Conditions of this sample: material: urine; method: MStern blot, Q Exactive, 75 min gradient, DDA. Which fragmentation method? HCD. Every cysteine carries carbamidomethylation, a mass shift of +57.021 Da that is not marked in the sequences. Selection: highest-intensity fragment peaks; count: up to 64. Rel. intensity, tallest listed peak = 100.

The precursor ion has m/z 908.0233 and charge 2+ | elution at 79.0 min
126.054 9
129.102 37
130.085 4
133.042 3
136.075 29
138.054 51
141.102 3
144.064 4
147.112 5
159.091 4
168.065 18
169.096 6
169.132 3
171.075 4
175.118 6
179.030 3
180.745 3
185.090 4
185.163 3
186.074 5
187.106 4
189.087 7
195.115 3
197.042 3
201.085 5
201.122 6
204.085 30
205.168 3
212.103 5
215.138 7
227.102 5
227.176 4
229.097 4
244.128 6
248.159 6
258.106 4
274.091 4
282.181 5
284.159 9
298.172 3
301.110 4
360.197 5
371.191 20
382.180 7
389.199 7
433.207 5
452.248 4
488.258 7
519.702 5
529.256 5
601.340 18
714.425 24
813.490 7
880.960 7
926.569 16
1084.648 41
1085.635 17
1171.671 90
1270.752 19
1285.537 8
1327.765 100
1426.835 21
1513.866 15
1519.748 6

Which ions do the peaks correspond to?
1327.77  b14
1171.67  y12
1084.65  y11
714.43  y7
1426.84  y15
371.19  b4-18
1270.75  y13
601.34  y6
926.57  y9
1513.87  y16
284.16  b3-18
488.26  y5
215.14  internal-TL
389.20  b4
813.49  y8
189.09  b2
169.10  internal-SV-18
201.12  internal-LS
244.13  internal-SVG
360.20  y4
187.11  internal-SV
227.18  internal-LL
171.08  b2-18

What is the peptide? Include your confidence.
STLSVGVSGTLVLLQGARG
Probability: 0.99